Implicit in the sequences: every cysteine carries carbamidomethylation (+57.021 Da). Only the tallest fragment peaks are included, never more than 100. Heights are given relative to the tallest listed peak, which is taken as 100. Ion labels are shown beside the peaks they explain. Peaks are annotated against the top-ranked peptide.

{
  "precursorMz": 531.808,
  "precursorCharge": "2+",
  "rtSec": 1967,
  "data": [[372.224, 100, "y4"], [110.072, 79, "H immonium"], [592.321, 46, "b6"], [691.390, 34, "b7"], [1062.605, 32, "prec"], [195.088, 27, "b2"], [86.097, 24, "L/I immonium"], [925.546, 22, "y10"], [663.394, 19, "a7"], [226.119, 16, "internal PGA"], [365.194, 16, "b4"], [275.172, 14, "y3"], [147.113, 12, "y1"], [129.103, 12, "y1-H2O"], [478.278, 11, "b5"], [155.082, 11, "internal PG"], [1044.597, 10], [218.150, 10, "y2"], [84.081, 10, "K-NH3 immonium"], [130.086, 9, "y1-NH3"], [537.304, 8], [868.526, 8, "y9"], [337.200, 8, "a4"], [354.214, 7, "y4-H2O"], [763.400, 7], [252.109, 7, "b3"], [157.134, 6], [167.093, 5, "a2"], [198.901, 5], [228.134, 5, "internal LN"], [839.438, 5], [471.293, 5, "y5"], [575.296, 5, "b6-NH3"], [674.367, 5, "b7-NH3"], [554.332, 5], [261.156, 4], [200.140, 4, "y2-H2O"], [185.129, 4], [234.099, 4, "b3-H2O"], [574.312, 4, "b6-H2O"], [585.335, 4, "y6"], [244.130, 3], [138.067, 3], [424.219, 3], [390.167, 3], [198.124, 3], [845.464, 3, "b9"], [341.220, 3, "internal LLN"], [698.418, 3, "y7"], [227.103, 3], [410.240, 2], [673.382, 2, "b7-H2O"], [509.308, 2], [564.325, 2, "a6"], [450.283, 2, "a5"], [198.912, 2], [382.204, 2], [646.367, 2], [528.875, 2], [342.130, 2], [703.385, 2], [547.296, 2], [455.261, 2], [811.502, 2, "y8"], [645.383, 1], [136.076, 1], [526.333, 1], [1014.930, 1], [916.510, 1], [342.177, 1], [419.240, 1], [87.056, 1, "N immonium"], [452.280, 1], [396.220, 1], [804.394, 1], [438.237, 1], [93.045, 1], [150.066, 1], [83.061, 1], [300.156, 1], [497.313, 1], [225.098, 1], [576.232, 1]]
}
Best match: HGGLLNVPGAK 99%
Share of listed intensity explained: 84% | Backbone bonds with an ion: 10 of 10 | From protein: Glutamate dehydrogenase (gluD, A0A0B7GUB4) | Residues: 271-281 | Order not shown by the fragments: none

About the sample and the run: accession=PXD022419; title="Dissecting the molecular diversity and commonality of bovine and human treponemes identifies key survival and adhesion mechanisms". Comparative genomics of bovine digital dermatitis treponemes, human treponemes and a bovine gastrointestinal treponeme, supported by shotgun proteomics of the sequenced strains grown in routine culture. Proteomes were used to confirm expression of genes unique to bovine strains, such as the phosphate utilisation cluster and the mannuronic acid sugar pathway. Conditions of this sample: organism: Treponema phagedenis; material: cell pellet. Protein digestion was performed with trypsin. Spectra were acquired on Q Exactive.